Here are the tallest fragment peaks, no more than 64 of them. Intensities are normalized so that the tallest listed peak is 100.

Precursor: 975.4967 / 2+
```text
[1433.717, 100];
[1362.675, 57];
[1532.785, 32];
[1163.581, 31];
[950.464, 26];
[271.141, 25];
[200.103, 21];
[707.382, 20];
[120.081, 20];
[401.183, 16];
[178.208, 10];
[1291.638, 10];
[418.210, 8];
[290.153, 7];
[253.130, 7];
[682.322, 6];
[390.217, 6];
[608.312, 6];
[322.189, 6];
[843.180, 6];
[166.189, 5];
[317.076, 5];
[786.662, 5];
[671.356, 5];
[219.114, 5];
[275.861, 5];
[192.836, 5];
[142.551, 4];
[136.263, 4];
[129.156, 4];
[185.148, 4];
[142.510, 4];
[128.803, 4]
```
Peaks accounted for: 120.081 -> imm(F), 200.103 -> b2+, 219.114 -> internal AF, 253.130 -> b3-H2O+, 271.141 -> b3+, 322.189 -> y2+, 390.217 -> a4+, 401.183 -> b4-NH3+, 418.210 -> b4+, 608.312 -> y5+, 707.382 -> y6+, 950.464 -> y8+, 1163.581 -> y10+, 1291.638 -> y11+, 1362.675 -> y12+, 1433.717 -> y13+, 1532.785 -> y14+
Ranked matches:
#1 QAAFVAAQNVQDVAQSFR (confidence 99%)
Formula: C85H132N26O27
Calculated mass: 1948.9755 Da
Precursor mass error: +1.7 ppm
Intensity explained: 82%
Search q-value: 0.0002
Protein: Survival of motor neuron-related-splicing factor 30 (LOC113508535, A0A7E5X4V4)
Order taken from the database: Q1-A2, N9-V10, Q11-D12, A14-S16, F17-R18

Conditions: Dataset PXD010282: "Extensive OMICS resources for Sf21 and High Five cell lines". The study covers Spodoptera frugiperda and Trichoplusia ni. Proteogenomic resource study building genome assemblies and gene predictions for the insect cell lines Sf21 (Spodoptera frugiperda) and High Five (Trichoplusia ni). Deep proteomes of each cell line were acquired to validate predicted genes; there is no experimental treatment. Sample details: strain: High Five; material: cells; extract: tryptic peptides, high pH reversed-phase prefractionated; method: MaxQuant Andromeda peak list, HCD FTMS. Cleavage enzyme: trypsin. Fragment peaks have been charge-reduced to 1+ wherever their charge could be determined.